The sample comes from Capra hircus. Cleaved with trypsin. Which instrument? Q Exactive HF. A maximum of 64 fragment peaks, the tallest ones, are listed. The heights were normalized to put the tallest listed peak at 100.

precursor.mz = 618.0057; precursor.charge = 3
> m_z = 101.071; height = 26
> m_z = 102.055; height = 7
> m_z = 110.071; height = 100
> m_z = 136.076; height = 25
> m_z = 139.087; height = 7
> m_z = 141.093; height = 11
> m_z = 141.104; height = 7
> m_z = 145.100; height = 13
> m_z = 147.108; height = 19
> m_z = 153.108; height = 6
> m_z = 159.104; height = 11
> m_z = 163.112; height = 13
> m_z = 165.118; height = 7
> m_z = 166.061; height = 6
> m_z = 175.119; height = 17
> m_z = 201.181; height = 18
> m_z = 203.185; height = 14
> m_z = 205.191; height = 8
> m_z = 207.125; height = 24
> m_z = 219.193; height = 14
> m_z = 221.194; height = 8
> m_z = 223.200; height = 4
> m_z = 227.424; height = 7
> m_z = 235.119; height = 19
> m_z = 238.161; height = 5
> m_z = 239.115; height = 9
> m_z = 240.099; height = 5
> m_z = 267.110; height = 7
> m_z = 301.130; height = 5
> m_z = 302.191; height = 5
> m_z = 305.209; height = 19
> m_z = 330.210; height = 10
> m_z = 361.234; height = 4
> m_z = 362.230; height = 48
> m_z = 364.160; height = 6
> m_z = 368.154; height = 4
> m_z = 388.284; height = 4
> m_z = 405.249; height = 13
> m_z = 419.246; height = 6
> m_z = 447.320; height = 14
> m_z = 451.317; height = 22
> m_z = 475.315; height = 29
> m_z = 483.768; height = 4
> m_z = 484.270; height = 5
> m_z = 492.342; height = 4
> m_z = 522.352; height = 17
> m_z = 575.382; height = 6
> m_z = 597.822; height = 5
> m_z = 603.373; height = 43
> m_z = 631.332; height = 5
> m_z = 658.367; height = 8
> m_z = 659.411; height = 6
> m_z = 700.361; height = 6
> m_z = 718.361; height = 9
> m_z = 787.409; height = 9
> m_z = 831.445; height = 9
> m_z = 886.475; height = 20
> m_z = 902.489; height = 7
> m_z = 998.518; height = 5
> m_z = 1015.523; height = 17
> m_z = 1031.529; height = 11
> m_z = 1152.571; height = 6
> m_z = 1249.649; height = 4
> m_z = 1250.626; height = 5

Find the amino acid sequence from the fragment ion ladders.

Given a precursor m/z of 618.0057 and a charge of 3+, the neutral mass equals 1850.995 Da.

Start at 19.018 (water plus a proton) and follow the y series from the C-terminus:
y1 175.119: +156.101 = R
y(n) 658.367: +483.248 = a stretch of undetermined residues
y(n) 787.409: +129.042 = E
y(n) 886.475: +99.066 = V
y(n) 1015.523: +129.048 = E
y(n) 1152.571: +137.048 = H
Remainder from the last y ion to MH+: 699.43 = a stretch of undetermined residues

For the b series, read from the N-terminus and start from a proton (1.007):
b1 362.230: +361.223 = G with the terminal +304.21
b2 475.315: +113.085 = L/I
b3 603.373: +128.058 = Q

Joining the ladders at b 603.373 and y 1152.571: 97.07 = P

Together the steps give (+304.21)-GLQPHEVE[483.248 Da]R, with each open stretch written as its mass. I and L are not distinguished.

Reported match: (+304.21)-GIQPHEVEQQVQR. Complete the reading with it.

QQVQ accounts for the 483.248 gap (calc. 483.244).
Peptide mass: 1850.991 Da (calculated).

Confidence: 99%
Assignments: y1 +R = 175.119; y5 = 658.367; y6 +E = 787.409; y7 +V = 886.475; y8 +E = 1015.523; y9 +H = 1152.571; y10 +P = 1249.649; b1 +(+304.21)-G = 362.230; b2 +I = 475.315; b3 +Q = 603.373; b5 2+ +PH = 419.246; b6 2+ +E = 483.768; b8 2+ +VE = 597.822; a2 = 447.320; a3 = 575.382; internal-PH-CO = 207.125; internal-PH = 235.119; internal-HE-CO = 239.115; internal-HE = 267.110; internal-PHE = 364.160; Imm-Q = 101.071; Imm-E = 102.055; Imm-H = 110.071; intact tag = 305.209; b6 2+ 13C = 484.270